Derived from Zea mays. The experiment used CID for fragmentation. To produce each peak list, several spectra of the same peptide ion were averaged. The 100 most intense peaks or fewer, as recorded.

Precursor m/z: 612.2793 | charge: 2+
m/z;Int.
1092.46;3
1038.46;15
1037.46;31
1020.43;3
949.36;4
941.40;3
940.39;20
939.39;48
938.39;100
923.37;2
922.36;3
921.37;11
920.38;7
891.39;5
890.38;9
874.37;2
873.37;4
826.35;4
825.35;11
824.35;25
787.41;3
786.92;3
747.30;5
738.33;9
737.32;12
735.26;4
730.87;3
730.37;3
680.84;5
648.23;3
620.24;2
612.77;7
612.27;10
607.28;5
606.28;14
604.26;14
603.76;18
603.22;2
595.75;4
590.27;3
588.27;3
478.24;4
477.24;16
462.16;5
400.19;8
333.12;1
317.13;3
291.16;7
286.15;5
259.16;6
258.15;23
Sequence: WVNSMEWSGK
Match confidence: 99%
Chemical formula: C55H78N14O16S
Peak labels:
258.15	a2
259.16	a2 isotope
286.15	b2
291.16	y3
333.12	int NSM
400.19	b3
462.16	int NSME
477.24	y4
478.24	y4 isotope
588.27	y5-18
603.76	precursor-17^2+
604.26	precursor-17^2+ isotope
606.28	y5
607.28	y5 isotope
612.27	precursor^2+
612.77	precursor^2+ isotope
737.32	y6
738.33	y6 isotope
747.30	b6
824.35	y7
825.35	y7 isotope
826.35	y7 2nd isotope
920.38	y8-18
921.37	y8-17
922.36	y8-17 isotope
923.37	y8-17 2nd isotope
938.39	y8
939.39	y8 isotope
940.39	y8 2nd isotope
941.40	y8 3rd isotope
1037.46	y9
1038.46	y9 isotope